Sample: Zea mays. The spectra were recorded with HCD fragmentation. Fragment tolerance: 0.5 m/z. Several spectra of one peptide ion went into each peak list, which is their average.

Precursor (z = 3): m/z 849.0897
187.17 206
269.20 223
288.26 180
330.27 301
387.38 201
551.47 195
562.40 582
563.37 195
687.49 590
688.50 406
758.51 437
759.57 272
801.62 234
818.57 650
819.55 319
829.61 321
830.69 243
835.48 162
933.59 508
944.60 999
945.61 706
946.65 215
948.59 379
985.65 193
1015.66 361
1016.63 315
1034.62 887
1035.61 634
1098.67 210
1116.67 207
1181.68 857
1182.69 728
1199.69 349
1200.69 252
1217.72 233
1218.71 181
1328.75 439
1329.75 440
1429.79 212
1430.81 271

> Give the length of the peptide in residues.
Residues: 21.

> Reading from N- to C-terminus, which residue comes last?
R = arginine.

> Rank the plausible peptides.
ERLYPVADATTFFTDMHYVLR
Match probability: 0.99

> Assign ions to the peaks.
288.26 y2; 387.38 y3; 687.49 y5; 818.57 y6; 933.59 y7; 1034.62 y8; 1181.68 y9; 1328.75 y10; 1429.79 y11; 801.62 y13²⁺; 562.40 b4; 330.27 b5²⁺; 758.51 b6; 829.61 b7; 944.60 b8; 1015.66 b9; 1116.67 b10; 1217.72 b11; 269.20 b2-NH3; 1098.67 b10-H2O; 1199.69 b11-H2O or y20-H2O²⁺; 563.37 b4 iso1; 759.57 b6 iso1; 819.55 y6 iso1; 945.61 b8 iso1; 1035.61 y8 iso1; 1182.69 y9 iso1; 1218.71 b11 iso1; 1329.75 y10 iso1

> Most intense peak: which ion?
The peak at m/z 944.60 is b8: the first 8 residues (ERLYPVAD), charge 1+.

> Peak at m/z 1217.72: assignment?
m/z: 1217.72 | Ion: b11 | Description: the first 11 residues (ERLYPVADATT), charge 1+